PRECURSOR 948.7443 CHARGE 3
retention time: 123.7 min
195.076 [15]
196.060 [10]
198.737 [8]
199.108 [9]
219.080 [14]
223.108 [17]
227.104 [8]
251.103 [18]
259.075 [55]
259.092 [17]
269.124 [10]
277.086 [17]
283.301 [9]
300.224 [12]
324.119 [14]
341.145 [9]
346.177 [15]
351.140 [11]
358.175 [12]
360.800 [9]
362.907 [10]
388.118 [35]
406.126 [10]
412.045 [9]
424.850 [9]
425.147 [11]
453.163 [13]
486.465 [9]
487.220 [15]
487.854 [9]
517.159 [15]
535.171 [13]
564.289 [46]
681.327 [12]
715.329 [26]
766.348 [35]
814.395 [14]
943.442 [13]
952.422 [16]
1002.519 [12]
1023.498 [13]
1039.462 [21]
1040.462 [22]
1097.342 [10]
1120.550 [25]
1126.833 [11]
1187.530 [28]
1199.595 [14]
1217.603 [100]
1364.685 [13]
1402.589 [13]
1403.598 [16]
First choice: YSIAM(ox)NYPENKDTDFSWSDFQNR, probability 0.90
Formula: C125H174N32O43S | Calculated monoisotopic mass: 2843.2133 Da | Precursor mass error: -0.8 ppm | Intensity explained: 24% | Bonds covered: 6 of 22 | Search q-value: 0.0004 | Species: Chlorobaculum tepidum | Precursor neutral mass: 2843.211 Da | Order not fixed by the main ion series: Y1-S2, I3-D12, T13-F15, S18-D19, F20-R23
Matched peaks: 223.11 a2; 251.10 b2; 346.18 b3-H2O; 564.29 y4; 766.35 y6; 952.42 y7; 1039.46 y8; 1040.46 y8 M+1; 1402.59 y11; 1403.60 y11 M+1

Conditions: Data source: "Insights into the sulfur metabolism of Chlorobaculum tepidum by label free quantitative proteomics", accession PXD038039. The biological source of the sample is Chlorobaculum tepidum TLS. Conditions of this sample: material: whole cell lysate; time: 40 hours post incubation. Digest: trypsin. Fragmentation mode: HCD.